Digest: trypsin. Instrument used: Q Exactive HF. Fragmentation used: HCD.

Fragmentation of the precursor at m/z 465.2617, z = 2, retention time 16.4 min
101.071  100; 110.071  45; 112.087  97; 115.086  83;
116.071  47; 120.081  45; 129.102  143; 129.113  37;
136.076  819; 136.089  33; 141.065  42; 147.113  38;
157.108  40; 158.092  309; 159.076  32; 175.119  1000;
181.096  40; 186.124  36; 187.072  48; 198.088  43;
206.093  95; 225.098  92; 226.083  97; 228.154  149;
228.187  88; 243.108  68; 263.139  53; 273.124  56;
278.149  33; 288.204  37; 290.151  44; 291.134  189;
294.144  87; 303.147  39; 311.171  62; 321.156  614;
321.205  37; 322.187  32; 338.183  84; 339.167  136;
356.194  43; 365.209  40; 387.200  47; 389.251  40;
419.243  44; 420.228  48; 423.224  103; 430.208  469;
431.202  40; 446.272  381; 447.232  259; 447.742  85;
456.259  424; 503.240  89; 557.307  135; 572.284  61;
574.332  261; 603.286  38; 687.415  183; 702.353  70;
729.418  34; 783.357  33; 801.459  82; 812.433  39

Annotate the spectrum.
101.071 (a1) | 112.087 (imm R-17) | 129.113 (imm R) | 141.065 (int(GT-18)) | 157.108 (y1-18) | 158.092 (y1-17) | 159.076 (int(GT)) | 175.119 (y1) | 225.098 (b2-18) | 226.083 (b2-17) | 243.108 (b2) | 288.204 (y2) | 338.183 (b3-18) | 339.167 (b3-17) | 356.194 (b3) | 389.251 (y3) | 446.272 (y4) | 456.259 (precursor-18^2+) | 557.307 (y5-17) | 574.332 (y5) | 687.415 (y6) | 801.459 (y7)

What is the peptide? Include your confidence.
QNLQGTLR (confidence 0.99)

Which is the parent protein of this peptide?
Acrosin (ACR, F6ZRT9), residues 35 to 42.

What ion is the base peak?
The identity of the m/z 175.119 peak is y1: the last residue (R), charge 1+.

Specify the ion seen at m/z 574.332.
m/z 574.332 is due to y5, that is, the last 5 residues (QGTLR), charge 1+.